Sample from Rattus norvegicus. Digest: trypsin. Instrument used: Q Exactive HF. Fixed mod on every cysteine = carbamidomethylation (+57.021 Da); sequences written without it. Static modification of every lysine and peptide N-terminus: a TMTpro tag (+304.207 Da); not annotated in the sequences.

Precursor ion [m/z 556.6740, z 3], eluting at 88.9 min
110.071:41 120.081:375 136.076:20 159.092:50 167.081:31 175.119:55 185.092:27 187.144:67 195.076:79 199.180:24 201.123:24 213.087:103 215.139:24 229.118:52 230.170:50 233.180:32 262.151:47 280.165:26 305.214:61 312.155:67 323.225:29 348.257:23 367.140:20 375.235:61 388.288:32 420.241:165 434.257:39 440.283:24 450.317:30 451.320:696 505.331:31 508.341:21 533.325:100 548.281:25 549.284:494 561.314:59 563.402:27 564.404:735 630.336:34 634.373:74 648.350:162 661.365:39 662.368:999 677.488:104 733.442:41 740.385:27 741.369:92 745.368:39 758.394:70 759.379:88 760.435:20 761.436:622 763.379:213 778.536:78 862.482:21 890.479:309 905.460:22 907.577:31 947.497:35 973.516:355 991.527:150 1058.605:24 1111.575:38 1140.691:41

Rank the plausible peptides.
1. EDIVETLLK (secure)

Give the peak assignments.
b3 662.368, y2 564.404, y1 451.320, b4 761.436, b2 549.284, b6-H2O 973.516, b5 890.479, b6 991.527, y3 677.488, y4 778.536, a3 634.373, int(TL-CO) 187.144, cleaved tag 305.214, int(DI) 229.118, a4 733.442, b1 434.257, y5 907.577, int(DI-CO) 201.123, int(TL) 215.139, a5 862.482

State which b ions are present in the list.
b1, b2, b3, b4, b5 and b6.

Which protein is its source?
Guanylate-binding protein 2 (Gbp2, Q63663), residues 467 to 475.

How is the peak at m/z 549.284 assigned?
It is b2 at m/z 549.284: the first 2 residues (ED), charge 1+.